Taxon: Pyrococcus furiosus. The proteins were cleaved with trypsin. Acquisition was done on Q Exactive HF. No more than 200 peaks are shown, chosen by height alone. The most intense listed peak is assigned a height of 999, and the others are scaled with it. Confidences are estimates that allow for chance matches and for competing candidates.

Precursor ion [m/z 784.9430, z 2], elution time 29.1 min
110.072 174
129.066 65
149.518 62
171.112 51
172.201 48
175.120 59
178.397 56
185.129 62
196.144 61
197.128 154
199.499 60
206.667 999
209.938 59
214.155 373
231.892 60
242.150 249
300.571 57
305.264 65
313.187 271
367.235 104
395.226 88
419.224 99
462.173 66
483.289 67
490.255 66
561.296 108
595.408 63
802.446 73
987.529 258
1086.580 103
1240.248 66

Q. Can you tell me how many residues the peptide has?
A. It contains 17 residues.

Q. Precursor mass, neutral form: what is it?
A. Using (m/z − 1.00728) × 2, the mass is 1567.871 Da.

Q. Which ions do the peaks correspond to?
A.
- int(GA), 129.066
- int(AV), 171.112
- int(IA), 185.129
- a2, 214.155
- b2, 242.150
- b3, 313.187
- b4-NH3, 395.226
- y4, 419.224
- b5, 483.289
- y5, 490.255
- y6, 561.296
- y9, 802.446
- y11, 987.529
- y12, 1086.580

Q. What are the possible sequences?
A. QIAVAVGQGAIAANSAK, 99%